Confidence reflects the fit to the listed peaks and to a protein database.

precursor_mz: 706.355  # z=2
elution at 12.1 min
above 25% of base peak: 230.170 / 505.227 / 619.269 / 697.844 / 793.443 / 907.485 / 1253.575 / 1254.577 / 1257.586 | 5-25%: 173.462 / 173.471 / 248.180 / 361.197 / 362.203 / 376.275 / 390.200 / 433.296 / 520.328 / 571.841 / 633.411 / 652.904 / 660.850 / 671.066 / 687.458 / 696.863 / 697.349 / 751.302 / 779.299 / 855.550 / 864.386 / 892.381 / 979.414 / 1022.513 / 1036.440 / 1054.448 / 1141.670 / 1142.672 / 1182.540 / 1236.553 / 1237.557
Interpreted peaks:
  376.275 y1
  433.296 y2
  520.328 y3
  633.411 y4
  793.443 y5
  907.485 y6
  1022.513 y7
  390.200 b1
  505.227 b2
  619.269 b3
  779.299 b4
  892.381 b5
  979.414 b6
  1036.440 b7
  362.203 a1
  751.302 a4
  864.386 a5
  697.349 precursor-H2O²⁺
  697.844 precursor-NH3²⁺
  230.170 tag ion
Top hit: [+229.1629]-C[+57.0215]N[+0.9840]NC[+57.0215]LSGK[+229.1629], probability 0.99
Chemical formula: C51[13C]8H100N14[15N]2O19S2
Explained intensity: 52%
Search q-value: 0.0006
From protein: L-arabinitol 4-dehydrogenase (CTHT_0073860, G0SHY8)
Position in protein: 102-109
Organism: Chaetomium thermophilum

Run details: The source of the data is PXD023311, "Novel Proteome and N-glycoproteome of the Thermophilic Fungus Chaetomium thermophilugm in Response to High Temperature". The sample under study is from Thermochaetoides thermophila. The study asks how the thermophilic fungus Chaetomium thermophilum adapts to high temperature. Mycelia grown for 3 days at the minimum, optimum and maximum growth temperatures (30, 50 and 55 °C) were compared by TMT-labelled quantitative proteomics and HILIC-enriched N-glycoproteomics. Recorded for this sample: strain: CGMCC 3.17990; material: mycelium; medium: CCM medium; time: 3 days growth; temperature: 30, 50 and 55 °C mixed in one TMT set; fraction: 16. Digestion of the proteins employed trypsin. Setup: Q Exactive Plus, HCD.